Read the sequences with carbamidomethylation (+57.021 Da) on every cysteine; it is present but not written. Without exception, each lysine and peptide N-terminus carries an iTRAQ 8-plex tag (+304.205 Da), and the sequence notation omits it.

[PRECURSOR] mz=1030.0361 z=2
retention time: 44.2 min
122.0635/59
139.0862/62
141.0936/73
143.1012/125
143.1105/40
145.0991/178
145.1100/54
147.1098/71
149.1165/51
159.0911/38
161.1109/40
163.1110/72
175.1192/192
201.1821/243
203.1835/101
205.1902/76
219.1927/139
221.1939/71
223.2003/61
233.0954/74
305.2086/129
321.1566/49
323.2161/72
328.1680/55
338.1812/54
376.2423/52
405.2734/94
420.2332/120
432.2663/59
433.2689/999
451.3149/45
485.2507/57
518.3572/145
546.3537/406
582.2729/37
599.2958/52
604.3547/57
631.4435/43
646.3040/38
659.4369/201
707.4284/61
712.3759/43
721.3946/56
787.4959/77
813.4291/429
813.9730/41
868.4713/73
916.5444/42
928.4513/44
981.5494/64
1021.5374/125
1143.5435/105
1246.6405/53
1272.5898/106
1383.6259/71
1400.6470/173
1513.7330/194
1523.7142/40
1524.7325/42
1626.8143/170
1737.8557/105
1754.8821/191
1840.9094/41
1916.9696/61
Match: QIIQENTDTLNFYR 99%
Formula: C84[13C]7H143N24[15N]O29
Precursor mass error: -5.4 ppm
Matched intensity: 57%
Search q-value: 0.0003
Protein: Transmembrane protein 208 (C7M84_006146, A0A3R7M929)
Protein positions: 15-28
Protein's organism: Penaeus vannamei
Neutral mass: 2058.058 Da
Peak labels:
175.1192,y1
321.1566,y2-NH3
338.1812,y2
405.2734,a1
433.2689,b1
485.2507,y3
518.3572,a2
546.3537,b2
582.2729,y4-NH3
599.2958,y4
631.4435,a3
659.4369,b3
712.3759,y5
787.4959,b4
813.4291,y6
916.5444,b5
928.4513,y7
1021.5374,prec-NH3²⁺
1143.5435,y9
1246.6405,b8
1272.5898,y10
1383.6259,y11-NH3
1400.6470,y11
1513.7330,y12
1626.8143,y13

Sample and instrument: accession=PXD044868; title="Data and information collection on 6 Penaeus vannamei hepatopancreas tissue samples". Source species: Penaeus vannamei. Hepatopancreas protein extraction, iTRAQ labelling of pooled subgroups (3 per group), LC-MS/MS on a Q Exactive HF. Sample details: material: hepatopancreas; treatment: white spot syndrome virus infection; time: 12 h post infection. The proteins had been digested by trypsin. Source instrument: Q Exactive HF.